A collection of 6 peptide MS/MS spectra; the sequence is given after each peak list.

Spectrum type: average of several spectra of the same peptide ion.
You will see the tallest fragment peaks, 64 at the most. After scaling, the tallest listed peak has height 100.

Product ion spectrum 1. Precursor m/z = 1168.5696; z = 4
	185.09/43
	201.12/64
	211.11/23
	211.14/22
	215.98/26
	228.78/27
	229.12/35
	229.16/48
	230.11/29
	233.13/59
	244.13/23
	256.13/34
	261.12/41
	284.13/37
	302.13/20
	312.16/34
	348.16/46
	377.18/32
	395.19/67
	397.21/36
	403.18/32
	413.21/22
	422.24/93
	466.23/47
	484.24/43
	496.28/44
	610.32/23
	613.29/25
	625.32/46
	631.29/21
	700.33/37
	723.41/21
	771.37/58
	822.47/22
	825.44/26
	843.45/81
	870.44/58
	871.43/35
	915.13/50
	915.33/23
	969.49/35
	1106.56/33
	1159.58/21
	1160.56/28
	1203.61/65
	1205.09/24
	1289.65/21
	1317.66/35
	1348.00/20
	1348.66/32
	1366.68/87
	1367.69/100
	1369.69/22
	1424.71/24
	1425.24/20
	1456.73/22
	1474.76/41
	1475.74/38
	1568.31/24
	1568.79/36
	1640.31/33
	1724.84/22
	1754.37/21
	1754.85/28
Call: EVTTAEPYSWTQGSWTLTGGLPEAKKEDELPYHVVAYDFGAK
Match probability: 0.90
Also possible: none found
Intensity explained: 53%
Residues whose order the peaks leave open: E1-V2, T3-E6, P7-W10, T11-L17, T18-L21, P22-L30, P31-Y32, H33-V34, Y37-D38, F39-K42
Fragment annotation: {"y25++": 1367.69, "y4": 422.24, "y12": 1366.68, "y21++": 1203.61, "a2": 201.12, "PY-CO internal": 233.13, "y8": 870.44, "y7": 771.37, "PYS internal": 348.16, "b5-H2O": 484.24, "PY internal": 261.12, "TAE-H2O internal": 284.13, "y6": 700.33, "GLPE internal": 397.21, "y8 M+1": 871.43, "b2": 229.12, "b3-H2O": 312.16, "y10": 1106.56, "TTAE internal": 403.18, "y12-H2O": 1348.66, "y7-H2O++": 377.18, "TQ internal": 230.11, "y32++ M+1": 1754.85, "b6-H2O": 613.29, "b2-H2O": 211.11, "LP internal": 211.14, "b4-H2O": 413.21, "b6": 631.29, "y32++": 1754.37, "TAE internal": 302.13}

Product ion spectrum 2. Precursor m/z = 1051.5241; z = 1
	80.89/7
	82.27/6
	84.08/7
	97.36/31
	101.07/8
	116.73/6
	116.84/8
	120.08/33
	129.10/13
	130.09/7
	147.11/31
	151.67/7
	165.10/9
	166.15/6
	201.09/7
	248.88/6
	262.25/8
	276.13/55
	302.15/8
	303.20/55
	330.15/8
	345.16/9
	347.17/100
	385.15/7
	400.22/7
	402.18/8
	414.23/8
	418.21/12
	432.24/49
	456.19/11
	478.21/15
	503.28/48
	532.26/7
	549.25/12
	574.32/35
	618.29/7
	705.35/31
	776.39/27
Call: FQAMAAEGVK
Match probability: 0.99
Also possible: none found
Intensity explained: 77%
Protein: FKBP-type 22 kDa peptidyl-prolyl cis-trans isomerase (fklB, P0A9L3)
Organism: Escherichia coli
Residues whose order the peaks leave open: F1-Q2, G8-V9
Fragment annotation: {"b3": 347.17, "b2": 276.13, "y3": 303.20, "y4": 432.24, "y5": 503.28, "y6": 574.32, "imm. F": 120.08, "y1": 147.11, "y7": 705.35, "y8": 776.39, "b4": 478.21, "y1-H2O": 129.10, "b5": 549.25, "AMAA internal": 345.16, "y4-H2O": 414.23, "imm. Q": 101.07, "QAMA internal": 402.18, "imm. K-NH3": 84.08, "AE internal": 201.09}

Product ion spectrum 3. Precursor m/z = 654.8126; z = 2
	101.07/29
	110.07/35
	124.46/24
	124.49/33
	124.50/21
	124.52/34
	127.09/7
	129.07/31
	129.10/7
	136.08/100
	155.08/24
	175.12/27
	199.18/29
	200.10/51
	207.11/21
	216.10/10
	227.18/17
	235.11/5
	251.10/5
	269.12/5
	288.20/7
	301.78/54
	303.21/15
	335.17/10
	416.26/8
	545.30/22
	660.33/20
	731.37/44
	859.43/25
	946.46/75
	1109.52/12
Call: GAAYSQADEQLR
Match probability: 0.99
Also possible: none found
Intensity explained: 61%
Protein: Oxalyl-CoA decarboxylase (oxc, P0AFI0)
Organism: Escherichia coli
Residues whose order the peaks leave open: G1-A2
Fragment annotation: {"imm. Y": 136.08, "y8": 946.46, "b3": 200.10, "y6": 731.37, "b2": 129.07, "a2": 101.07, "y1": 175.12, "y7": 859.43, "y4": 545.30, "AY-CO internal": 207.11, "y5": 660.33, "y9": 1109.52, "SQ internal": 216.10, "y3": 416.26, "y2": 288.20, "AY internal": 235.11, "YS internal": 251.10}

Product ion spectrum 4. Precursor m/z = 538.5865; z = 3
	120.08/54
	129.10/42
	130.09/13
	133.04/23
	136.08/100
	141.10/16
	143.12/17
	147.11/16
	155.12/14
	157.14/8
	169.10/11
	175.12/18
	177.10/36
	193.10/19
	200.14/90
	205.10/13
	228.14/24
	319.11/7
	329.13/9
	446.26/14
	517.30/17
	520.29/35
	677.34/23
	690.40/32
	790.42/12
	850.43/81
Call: GFYPAC[+57.0215]GALC[+57.0215]AGIEK
Match probability: 0.90
Also possible: none found
Intensity explained: 54%
Protein: Ribonucleotide monophosphatase NagD (nagD, P0AF24)
Organism: Escherichia coli
Residues whose order the peaks leave open: G1-F2, Y3-A8, G12-E14
Fragment annotation: {"imm. Y": 136.08, "imm. F": 120.08, "y1-H2O": 129.10, "a2": 177.10, "y6": 677.34, "imm. C(cam)": 133.04, "y5": 517.30, "PA-CO internal": 141.10, "y1": 147.11, "y4": 446.26, "y1-NH3": 130.09, "b2": 205.10, "y7": 790.42, "PA internal": 169.10, "PAC[+57.0215] internal": 329.13}

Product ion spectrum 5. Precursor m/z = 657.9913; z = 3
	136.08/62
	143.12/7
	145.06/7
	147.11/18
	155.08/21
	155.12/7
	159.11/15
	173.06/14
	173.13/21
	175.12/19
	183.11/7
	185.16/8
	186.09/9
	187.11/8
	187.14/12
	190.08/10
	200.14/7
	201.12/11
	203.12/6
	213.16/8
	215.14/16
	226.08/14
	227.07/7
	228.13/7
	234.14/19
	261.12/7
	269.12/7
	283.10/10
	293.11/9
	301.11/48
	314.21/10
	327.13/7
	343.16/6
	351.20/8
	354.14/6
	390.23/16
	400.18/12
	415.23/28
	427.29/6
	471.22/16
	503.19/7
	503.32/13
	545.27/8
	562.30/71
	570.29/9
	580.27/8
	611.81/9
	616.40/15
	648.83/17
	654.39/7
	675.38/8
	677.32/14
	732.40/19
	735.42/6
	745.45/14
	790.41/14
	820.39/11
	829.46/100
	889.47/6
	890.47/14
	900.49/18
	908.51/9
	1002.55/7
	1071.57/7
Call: GDQVAVMAN[+0.9840]GQAPGLPNGFK
Match probability: 0.99
Also possible: none found
Intensity explained: 47%
Protein: Membrane-bound lytic murein transglycosylase B (mltB, P41052)
Organism: Escherichia coli
Residues whose order the peaks leave open: G1-D2, M7-Q11, P16-N17, G18-F19
Fragment annotation: {"y8": 829.46, "y5": 562.30, "b3": 301.11, "y8++": 415.23, "PG internal": 155.08, "y7": 732.40, "y1": 147.11, "y9": 900.49, "b5": 471.22, "b2": 173.06, "b4": 400.18, "b3-H2O": 283.10, "b6": 570.29, "GQ internal": 186.09, "y3": 351.20, "y5-NH3": 545.27, "y6": 675.38, "QV-CO internal": 200.14, "QV internal": 228.13, "a2": 145.06, "PNG internal": 269.12, "DQV internal": 343.16}

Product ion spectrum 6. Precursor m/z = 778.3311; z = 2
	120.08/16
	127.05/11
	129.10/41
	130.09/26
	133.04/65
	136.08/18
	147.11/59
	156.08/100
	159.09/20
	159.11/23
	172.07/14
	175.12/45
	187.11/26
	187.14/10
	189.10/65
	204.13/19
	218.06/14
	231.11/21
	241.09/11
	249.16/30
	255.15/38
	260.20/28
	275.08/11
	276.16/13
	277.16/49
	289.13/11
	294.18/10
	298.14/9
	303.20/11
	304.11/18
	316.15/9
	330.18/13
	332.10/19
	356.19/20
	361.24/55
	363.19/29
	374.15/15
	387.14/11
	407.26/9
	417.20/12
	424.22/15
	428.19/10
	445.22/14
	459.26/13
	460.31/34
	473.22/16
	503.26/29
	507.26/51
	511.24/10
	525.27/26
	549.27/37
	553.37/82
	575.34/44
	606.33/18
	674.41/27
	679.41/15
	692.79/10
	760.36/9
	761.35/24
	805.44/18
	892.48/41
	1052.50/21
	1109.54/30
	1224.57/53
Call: GGGC[+57.0215]N[+0.9840]GC[+57.0215]SMVDVTLK
Match probability: 0.99
Also possible: none found
Intensity explained: 38%
Protein: Fe/S biogenesis protein NfuA (nfuA, P63020)
Organism: Escherichia coli
Residues whose order the peaks leave open: none
Fragment annotation: {"imm. C(cam)": 133.04, "y1": 147.11, "y3": 361.24, "y11": 1224.57, "y5": 575.34, "y8": 892.48, "y1-H2O": 129.10, "y4": 460.31, "y10": 1109.54, "y2": 260.20, "y6": 674.41, "y1-NH3": 130.09, "y9": 1052.50, "b4": 332.10, "y7": 805.44, "a4": 304.11, "b3": 172.07, "GGC[+57.0215] internal": 275.08, "y12++": 692.79, "DVT internal": 316.15, "DVT-H2O internal": 298.14}

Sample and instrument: The biological material was derived from Escherichia coli. Method used for fragmentation: HCD.